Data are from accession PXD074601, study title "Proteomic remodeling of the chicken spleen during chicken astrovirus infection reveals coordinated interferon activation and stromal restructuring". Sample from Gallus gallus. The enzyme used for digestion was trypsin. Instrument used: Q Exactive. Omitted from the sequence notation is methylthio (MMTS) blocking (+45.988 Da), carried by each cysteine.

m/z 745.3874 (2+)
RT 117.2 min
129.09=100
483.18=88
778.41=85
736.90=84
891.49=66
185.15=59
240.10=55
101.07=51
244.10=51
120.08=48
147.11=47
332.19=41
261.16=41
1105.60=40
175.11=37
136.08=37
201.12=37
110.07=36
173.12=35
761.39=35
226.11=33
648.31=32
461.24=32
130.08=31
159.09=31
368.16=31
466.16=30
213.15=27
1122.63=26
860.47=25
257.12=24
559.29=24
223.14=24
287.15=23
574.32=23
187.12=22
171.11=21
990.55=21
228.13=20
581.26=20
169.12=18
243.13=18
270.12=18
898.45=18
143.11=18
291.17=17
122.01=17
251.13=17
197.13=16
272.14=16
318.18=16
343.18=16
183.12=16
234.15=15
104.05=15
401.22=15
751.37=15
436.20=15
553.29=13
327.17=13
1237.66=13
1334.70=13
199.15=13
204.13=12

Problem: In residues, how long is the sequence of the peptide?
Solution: Peptide length = 13 residues.

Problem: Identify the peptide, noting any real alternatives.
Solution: QQQDVLGFLEANK 0.99

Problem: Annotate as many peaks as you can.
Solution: [(147.11, "y(1)"), (261.16, "y(2)"), (332.19, "y(3)"), (461.24, "y(4)"), (574.32, "y(5)"), (778.41, "y(7)"), (891.49, "y(8)"), (990.55, "y(9)"), (1105.60, "y(10)"), (257.12, "b(2)"), (761.39, "y(7)-NH3"), (240.10, "b(2)-NH3"), (368.16, "b(3)-NH3"), (483.18, "b(4)-NH3"), (581.26, "b(5)-H2O"), (751.37, "b(7)-H2O"), (898.45, "b(8)-H2O"), (101.07, "a(1)"), (318.18, "internal-LGF"), (120.08, "immonium F")]